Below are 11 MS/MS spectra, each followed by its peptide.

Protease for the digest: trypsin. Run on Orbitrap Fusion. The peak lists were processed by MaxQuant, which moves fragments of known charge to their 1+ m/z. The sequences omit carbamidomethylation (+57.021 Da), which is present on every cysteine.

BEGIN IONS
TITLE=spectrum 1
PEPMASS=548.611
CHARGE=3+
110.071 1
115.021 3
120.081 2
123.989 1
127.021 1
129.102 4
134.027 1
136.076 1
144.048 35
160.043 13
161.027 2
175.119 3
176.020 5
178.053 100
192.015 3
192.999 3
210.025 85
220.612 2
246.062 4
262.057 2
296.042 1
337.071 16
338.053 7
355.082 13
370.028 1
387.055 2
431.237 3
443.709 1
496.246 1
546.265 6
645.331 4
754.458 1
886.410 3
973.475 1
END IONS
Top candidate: M[+15.9949]PVREGAEIVDAQGR
Estimated confidence: high
Explained intensity: 6%
Stretches of unproven order: M1-E8, A12-G14
Peak identities: 175.119 y1, 431.237 y4, 443.709 b8(2+), 546.265 y5, 645.331 y6, 886.410 b8

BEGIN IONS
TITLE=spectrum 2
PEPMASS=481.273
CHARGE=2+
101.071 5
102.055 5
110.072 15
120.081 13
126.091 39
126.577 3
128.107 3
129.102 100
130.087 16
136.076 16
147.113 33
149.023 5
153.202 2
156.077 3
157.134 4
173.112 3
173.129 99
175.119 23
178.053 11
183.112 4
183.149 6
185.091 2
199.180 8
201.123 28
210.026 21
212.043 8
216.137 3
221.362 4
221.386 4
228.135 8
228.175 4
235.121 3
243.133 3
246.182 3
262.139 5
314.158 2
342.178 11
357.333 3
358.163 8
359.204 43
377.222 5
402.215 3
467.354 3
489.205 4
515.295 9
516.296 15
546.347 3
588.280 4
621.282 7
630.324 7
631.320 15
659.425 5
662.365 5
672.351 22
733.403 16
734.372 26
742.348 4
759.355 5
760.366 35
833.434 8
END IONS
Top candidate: KVIEDMVK
Estimated confidence: high
Explained intensity: 27%
Stretches of unproven order: E4-D5
Peak identities: 102.055 immonium E, 129.102 y1-H2O, 130.087 y1-NH3, 147.113 y1, 228.175 b2, 246.182 y2, 377.222 y3, 621.282 y5, 734.372 y6, 833.434 y7

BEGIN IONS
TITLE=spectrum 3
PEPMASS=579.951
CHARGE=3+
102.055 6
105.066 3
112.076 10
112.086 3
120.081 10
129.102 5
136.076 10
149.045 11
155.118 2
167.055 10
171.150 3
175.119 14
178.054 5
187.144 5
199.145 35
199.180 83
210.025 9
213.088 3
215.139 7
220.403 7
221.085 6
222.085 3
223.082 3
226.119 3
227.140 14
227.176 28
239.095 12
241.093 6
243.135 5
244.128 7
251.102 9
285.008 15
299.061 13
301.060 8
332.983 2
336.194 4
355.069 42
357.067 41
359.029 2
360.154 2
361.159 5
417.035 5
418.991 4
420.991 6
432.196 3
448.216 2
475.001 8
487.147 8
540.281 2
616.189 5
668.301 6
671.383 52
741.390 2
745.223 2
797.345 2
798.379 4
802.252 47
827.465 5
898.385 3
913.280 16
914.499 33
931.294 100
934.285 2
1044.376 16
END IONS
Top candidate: KNIQEGAVTEGYSADR
Estimated confidence: high
Explained intensity: 6%
Stretches of unproven order: K1-A7, G11-Y12, S13-D15
Peak identities: 102.055 immonium E, 112.086 immonium R-NH3, 136.076 immonium Y, 175.119 y1, 226.119 b2-NH3, 448.216 y4, 668.301 y6, 741.390 b7, 797.345 y7, 898.385 y8

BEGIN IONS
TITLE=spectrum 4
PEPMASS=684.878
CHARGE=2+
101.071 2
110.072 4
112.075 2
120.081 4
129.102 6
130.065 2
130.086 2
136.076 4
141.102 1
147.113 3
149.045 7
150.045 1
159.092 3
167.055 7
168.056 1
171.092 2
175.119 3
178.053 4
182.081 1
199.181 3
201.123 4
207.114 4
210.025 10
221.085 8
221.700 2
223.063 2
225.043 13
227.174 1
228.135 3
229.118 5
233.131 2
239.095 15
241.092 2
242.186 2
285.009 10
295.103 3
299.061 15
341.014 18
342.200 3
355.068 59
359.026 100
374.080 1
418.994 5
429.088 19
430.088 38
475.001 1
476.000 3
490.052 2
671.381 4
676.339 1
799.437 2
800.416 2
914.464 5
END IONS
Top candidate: DLIIDQGPLQTR
Estimated confidence: high
Explained intensity: 7%
Stretches of unproven order: D1-L2, G7-T11
Peak identities: 101.071 immonium Q, 175.119 y1, 201.123 a2, 229.118 b2, 342.200 b3, 671.381 y6, 799.437 y7, 914.464 y8

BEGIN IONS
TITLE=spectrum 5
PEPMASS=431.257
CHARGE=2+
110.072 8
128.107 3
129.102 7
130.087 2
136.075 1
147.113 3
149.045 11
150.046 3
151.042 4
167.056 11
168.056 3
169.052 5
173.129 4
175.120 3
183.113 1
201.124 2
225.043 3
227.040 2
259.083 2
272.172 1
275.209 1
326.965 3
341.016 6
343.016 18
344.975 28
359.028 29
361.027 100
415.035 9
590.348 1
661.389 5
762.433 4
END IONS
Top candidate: VTASEVKK
Estimated confidence: high
Explained intensity: 11%
Stretches of unproven order: S4-V6
Peak identities: 129.102 y1-H2O, 130.087 y1-NH3, 147.113 y1, 173.129 a2, 183.113 b2-H2O, 201.124 b2, 275.209 y2, 590.348 y5, 661.389 y6, 762.433 y7

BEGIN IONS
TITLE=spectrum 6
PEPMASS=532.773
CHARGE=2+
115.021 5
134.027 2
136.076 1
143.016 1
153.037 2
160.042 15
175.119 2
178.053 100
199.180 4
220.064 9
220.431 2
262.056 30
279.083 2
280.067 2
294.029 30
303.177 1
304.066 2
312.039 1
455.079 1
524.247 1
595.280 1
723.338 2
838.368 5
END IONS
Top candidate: LLDQAAYDR
Estimated confidence: high
Explained intensity: 8%
Stretches of unproven order: A6-D8
Peak identities: 136.076 immonium Y, 175.119 y1, 199.180 a2, 524.247 y4, 595.280 y5, 723.338 y6, 838.368 y7

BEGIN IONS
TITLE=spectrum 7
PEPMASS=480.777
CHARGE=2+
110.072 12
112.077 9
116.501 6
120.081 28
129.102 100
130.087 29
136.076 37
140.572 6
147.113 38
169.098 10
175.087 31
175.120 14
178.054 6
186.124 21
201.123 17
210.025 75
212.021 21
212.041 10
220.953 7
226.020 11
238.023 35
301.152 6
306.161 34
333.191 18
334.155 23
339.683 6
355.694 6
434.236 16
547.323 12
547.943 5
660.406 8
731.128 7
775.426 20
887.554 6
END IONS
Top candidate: GKDLLTSAR
Estimated confidence: very high
Explained intensity: 18%
Stretches of unproven order: G1-K2, S7-A8
Peak identities: 169.098 b2-NH3, 175.120 y1, 186.124 b2, 301.152 b3, 333.191 y3, 434.236 y4, 547.323 y5, 660.406 y6, 775.426 y7

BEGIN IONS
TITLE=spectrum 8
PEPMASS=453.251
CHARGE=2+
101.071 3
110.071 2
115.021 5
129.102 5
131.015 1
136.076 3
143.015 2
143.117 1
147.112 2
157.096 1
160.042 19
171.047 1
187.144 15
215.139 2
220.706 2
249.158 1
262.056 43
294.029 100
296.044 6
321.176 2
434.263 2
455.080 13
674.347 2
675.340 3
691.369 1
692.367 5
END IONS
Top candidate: TLQELSSK
Estimated confidence: high
Explained intensity: 14%
Stretches of unproven order: T1-L2, Q3-E4
Peak identities: 101.071 immonium Q, 129.102 y1-H2O, 147.112 y1, 187.144 a2, 215.139 b2, 321.176 y3, 434.263 y4, 674.347 y6-NH3, 691.369 y6

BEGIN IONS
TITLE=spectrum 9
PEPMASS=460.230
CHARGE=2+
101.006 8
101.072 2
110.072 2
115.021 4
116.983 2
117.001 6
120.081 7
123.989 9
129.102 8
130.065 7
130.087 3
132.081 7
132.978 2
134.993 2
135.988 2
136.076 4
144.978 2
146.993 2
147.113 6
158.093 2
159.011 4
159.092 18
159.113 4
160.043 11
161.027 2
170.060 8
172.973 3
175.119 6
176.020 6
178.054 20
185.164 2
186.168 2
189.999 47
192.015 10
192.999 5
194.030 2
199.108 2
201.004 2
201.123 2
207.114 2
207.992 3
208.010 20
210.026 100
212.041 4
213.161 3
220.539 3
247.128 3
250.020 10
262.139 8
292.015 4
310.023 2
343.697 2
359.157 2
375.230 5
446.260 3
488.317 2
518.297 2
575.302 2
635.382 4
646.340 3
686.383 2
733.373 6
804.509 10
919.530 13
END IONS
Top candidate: WSAEAIDK
Estimated confidence: high
Explained intensity: 12%
Stretches of unproven order: A5-I6
Peak identities: 129.102 y1-H2O, 130.087 y1-NH3, 147.113 y1, 159.092 immonium W, 262.139 y2, 446.260 y4, 575.302 y5, 646.340 y6, 733.373 y7

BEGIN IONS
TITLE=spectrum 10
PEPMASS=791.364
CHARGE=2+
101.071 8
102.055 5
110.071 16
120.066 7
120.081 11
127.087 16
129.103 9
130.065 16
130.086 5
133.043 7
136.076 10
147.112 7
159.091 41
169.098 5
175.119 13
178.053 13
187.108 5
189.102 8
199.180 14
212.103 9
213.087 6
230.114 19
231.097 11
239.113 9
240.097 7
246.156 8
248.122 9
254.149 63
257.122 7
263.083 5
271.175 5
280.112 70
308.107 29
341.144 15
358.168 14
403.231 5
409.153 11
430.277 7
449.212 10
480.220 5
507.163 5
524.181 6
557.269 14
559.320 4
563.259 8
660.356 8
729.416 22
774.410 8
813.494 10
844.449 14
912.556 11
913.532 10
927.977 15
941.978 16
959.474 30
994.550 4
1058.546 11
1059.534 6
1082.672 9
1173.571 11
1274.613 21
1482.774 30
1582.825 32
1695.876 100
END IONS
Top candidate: CFTDVDDGIEALAR
Estimated confidence: very high
Explained intensity: 30%
Stretches of unproven order: C1-F2, G8-I9, A11-L12
Peak identities: 102.055 immonium E, 120.081 immonium F, 133.043 a1, 175.119 y1, 246.156 y2, 280.112 a2, 308.107 b2, 409.153 b3, 430.277 y4, 524.181 b4, 559.320 y5, 729.416 y7, 844.449 y8, 959.474 y9, 1058.546 y10, 1173.571 y11, 1274.613 y12

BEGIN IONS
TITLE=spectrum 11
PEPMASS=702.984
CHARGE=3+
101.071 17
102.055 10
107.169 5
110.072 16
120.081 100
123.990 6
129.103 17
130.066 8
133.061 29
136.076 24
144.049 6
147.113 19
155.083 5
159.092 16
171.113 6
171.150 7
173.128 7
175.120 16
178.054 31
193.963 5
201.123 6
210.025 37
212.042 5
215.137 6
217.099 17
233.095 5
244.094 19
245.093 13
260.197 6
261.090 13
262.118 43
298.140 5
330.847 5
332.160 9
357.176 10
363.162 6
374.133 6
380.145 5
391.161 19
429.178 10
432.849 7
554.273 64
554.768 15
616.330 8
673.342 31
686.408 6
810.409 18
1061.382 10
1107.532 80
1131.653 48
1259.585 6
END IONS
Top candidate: FNEMEYSVPAEHGPACLR
Estimated confidence: high
Explained intensity: 57%
Stretches of unproven order: F1-N2, M4-V8, P9-E11, P14-L17
Peak identities: 102.055 immonium E, 110.072 immonium H, 120.081 immonium F, 136.076 immonium Y, 155.083 internal-GP, 175.120 y1, 233.095 internal-EM-CO, 244.094 internal-NE, 245.093 b2-NH3, 261.090 internal-EM, 262.118 b2, 298.140 internal-PAE, 363.162 a3, 374.133 b3-NH3, 380.145 internal-EYS, 391.161 b3, 554.273 y10(2+), 616.330 y5, 673.342 y6, 810.409 y7, 1107.532 y10